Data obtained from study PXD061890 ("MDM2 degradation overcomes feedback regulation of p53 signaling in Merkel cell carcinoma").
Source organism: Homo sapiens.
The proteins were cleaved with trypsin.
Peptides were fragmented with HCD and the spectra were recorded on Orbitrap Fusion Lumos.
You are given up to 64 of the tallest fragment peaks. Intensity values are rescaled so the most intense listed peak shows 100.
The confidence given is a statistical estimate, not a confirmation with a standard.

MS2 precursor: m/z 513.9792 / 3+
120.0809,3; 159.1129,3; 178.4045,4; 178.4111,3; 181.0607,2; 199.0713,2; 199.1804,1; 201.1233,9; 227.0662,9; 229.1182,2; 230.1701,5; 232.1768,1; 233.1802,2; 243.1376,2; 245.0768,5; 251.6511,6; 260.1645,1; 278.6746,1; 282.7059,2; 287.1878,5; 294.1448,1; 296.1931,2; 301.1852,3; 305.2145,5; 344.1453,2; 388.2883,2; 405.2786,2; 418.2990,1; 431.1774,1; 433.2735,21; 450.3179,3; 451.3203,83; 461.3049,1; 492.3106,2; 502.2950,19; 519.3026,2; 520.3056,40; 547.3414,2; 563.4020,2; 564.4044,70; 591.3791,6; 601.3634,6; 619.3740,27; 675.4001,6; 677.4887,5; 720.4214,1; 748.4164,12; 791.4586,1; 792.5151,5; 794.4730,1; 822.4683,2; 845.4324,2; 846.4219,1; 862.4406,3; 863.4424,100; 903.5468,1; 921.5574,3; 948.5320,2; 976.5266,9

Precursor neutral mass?
From (m/z − 1.00728) × 3 we get 1538.916 Da.

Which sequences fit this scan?
(+304.21)-QSVEDILK(+304.21) (secure, 99%)

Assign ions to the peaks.
863.44 [b5] | 451.32 [y1] | 564.40 [y2] | 520.31 [b2] | 619.37 [b3] | 433.27 [b1] | 502.30 [b2-H2O] | 748.42 [b4] | 227.07 [internal-ED-H2O] | 201.12 [internal-VE-CO] | 976.53 [b6] | 601.36 [b3-H2O] | 591.38 [a3] | 305.21 [intact tag] | 792.52 [y4] | 677.49 [y3] | 245.08 [internal-ED] | 921.56 [y5] | 492.31 [a2] | 282.71 [y2²⁺] | 845.43 [b5-H2O] | 344.15 [internal-VED] | 948.53 [a6] | 405.28 [a1] | 229.12 [internal-VE] | 720.42 [a4] | 431.18 [internal-SVED] | 903.55 [y5-H2O] | 846.42 [b5-NH3]

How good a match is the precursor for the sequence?
m/z calculated: 513.9794. Resulting error: -0.5 ppm.

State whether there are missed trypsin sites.
None were missed.